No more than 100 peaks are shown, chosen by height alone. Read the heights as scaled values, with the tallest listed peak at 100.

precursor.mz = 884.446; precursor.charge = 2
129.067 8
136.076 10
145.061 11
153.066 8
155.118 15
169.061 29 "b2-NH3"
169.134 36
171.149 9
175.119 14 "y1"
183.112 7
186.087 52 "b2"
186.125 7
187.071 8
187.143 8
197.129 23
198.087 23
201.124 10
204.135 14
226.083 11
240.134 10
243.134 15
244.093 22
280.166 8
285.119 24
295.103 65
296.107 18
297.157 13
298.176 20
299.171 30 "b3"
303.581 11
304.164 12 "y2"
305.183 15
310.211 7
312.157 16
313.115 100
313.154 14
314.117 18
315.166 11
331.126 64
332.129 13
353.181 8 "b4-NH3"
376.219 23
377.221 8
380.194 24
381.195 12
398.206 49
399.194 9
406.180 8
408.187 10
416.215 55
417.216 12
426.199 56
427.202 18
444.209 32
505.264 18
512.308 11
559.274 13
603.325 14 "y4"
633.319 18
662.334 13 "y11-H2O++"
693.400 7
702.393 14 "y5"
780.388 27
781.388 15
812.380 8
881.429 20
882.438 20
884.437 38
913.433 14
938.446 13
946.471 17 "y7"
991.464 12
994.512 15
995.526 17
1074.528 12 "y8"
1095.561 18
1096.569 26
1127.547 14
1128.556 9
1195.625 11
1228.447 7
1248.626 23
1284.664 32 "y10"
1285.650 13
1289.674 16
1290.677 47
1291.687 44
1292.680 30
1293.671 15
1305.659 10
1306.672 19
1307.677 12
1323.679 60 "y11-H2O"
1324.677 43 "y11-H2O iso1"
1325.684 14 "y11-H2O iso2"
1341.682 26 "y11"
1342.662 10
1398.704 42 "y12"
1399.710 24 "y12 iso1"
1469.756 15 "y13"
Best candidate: GQLAGGPIQEDVLWER
Reliability: 90%
Modifications: none; Matched intensity: 23%; Species: Bos taurus; Neutral mass: 1766.877 Da; Order taken from the database: G1-Q2, P7-I8, E10-D11, L13-W14

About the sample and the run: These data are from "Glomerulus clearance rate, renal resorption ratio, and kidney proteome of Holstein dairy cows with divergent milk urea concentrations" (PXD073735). Organism of origin: Bos taurus. Cleavage enzyme: trypsin. Note that the instrument was Q Exactive HF.